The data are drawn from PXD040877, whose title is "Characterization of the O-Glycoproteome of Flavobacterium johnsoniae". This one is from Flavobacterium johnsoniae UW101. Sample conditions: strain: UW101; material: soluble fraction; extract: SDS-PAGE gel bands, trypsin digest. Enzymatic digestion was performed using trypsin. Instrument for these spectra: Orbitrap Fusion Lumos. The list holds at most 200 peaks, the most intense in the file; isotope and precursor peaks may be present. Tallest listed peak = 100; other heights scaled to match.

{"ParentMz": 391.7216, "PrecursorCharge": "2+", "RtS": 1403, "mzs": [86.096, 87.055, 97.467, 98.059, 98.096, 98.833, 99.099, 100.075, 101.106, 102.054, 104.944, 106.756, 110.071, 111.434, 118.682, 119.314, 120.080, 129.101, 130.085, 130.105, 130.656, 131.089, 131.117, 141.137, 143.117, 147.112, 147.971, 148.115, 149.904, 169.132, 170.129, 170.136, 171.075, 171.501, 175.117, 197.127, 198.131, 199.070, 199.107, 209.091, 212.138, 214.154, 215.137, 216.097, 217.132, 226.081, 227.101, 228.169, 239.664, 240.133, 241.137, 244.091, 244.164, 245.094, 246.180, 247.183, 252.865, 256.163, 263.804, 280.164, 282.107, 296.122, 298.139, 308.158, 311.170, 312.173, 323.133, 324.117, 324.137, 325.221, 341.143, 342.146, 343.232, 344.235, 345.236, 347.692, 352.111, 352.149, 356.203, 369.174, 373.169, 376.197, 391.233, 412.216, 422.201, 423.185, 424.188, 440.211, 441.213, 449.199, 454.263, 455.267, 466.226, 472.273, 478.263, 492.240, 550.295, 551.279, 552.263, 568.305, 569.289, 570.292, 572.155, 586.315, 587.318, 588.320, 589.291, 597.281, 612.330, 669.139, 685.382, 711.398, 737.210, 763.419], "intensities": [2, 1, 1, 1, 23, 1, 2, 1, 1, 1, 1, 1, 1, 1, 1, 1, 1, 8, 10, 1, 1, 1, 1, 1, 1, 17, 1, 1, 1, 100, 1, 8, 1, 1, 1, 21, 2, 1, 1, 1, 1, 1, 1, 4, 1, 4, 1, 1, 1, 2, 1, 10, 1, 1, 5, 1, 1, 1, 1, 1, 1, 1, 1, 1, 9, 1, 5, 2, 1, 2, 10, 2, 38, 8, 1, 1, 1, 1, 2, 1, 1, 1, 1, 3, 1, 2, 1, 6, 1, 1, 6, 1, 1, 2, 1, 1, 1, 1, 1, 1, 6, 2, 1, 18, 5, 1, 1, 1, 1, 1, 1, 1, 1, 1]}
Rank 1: (+26.02)-AVNEPVK
Confidence in the match: very likely
Mods: an acetaldehyde adduct on the N-terminus; Monoisotopic mass: 781.4334 Da; Error: -6.1 ppm; Explained intensity: 84%; Bonds covered: 6 of 6; Source protein: L-glutamate gamma-semialdehyde dehydrogenase (Fjoh_1753, A5FJ30); Residues: 11-17; Organism: Flavobacterium johnsoniae; Measured neutral mass: 781.429 Da
Annotated peaks: 147.112 y1 +K, 246.180 y2 +V, 343.232 y3 +P, 472.273 y4 +E, 586.315 y5 +N, 685.382 y6 +V, 98.059 b1 +(+26.02)-A, 197.127 b2 +V, 311.170 b3 +N, 440.211 b4 +E, 129.101 y1-H2O, 130.085 y1-NH3, 228.169 y2-H2O, 325.221 y3-H2O, 454.263 y4-H2O, 568.305 y5-H2O, 569.289 y5-NH3, 422.201 b4-H2O, 423.185 b4-NH3, 169.132 a2, 412.216 a4, 199.107 internal EP-CO, 209.091 internal EP-H2O, 216.097 internal NE-CO, 226.081 internal NE-H2O, 227.101 internal EP, 244.091 internal NE, 323.133 internal NEP-H2O, 341.143 internal NEP, 87.055 N immonium, 101.106 K immonium, 102.054 E immonium, 130.105 y1-H2O isotope, 131.089 y1-NH3 isotope, 148.115 y1 isotope, 170.136 a2 isotope, 198.131 b2 isotope, 245.094 internal NE isotope, 247.183 y2 isotope, 312.173 b3 isotope, 324.137 internal NEP-H2O isotope, 342.146 internal NEP isotope, 344.235 y3 isotope, 345.236 y3 2nd isotope, 424.188 b4-NH3 isotope, 441.213 b4 isotope, 455.267 y4-H2O isotope, 570.292 y5-NH3 isotope, 587.318 y5 isotope, 588.320 y5 2nd isotope